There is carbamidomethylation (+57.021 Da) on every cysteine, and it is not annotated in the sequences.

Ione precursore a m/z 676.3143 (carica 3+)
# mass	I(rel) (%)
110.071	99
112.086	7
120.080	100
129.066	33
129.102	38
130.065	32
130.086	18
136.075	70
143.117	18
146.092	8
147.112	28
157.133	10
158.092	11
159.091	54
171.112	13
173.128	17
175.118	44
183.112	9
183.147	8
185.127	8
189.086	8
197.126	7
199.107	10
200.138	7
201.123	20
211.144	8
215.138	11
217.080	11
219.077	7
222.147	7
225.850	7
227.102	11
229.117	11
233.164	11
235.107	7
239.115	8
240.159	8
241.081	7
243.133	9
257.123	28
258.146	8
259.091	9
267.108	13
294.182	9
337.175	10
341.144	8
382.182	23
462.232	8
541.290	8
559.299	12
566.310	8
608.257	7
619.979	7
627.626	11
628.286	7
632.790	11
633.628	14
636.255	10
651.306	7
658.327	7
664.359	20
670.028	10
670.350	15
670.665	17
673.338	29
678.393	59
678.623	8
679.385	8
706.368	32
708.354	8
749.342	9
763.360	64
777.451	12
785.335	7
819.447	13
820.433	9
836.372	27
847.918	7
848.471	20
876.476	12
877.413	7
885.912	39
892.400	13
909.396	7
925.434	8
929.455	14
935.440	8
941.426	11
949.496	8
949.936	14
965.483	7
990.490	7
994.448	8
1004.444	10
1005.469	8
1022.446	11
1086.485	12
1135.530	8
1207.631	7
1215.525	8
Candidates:
1. GAQVEEIWSLEPENFEK with a sodium ion in place of a proton (+21.982 Da); the site is not settled	90%
From protein: Ubiquitin carboxyl-terminal hydrolase isozyme L5 (UCHL5, Q9Y5K5); Residues: 29-45; Organism: Homo sapiens; Observed mass: 2025.921 Da
What each peak is: y(1)+ at 147.112, y(6)+ at 763.360, y(6)++ at 382.182, y(7)+ at 892.400, y(8)+ at 1005.469, y(13)++ at 836.372, y(14)++ at 885.912, y(15)++ at 949.936, y(15)+++ at 633.628, b(2)+ at 129.066, b(3)+ at 257.123, b(6)+ at 636.255, b(7)+ at 749.342, b(9)+ at 1022.446, b(10)+ at 1135.530, y(1)-H2O+ at 129.102, y(1)-NH3+ at 130.086, y(2)-H2O+ at 258.146, y(2)-NH3++ at 130.065, y(15)-NH3++ at 941.426, b(3)-H2O+ at 239.115, b(9)-H2O+ at 1004.444, a(6)+ at 608.257, a(9)+ at 994.448, internal PEN at 341.144, Imm-F at 120.080, Imm-W at 159.091

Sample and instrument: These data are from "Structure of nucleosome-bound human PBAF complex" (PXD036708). The sample analysed here came from Homo sapiens. Recorded for this sample: strain: Expi293F; material: purified recombinant PBAF complex bound to acetylated nucleosome; treatment: DSS cross-linking with ADP-BeF3. Digestion was done with trypsin. For these measurements the instrument was Q Exactive and fragmentation was done by HCD.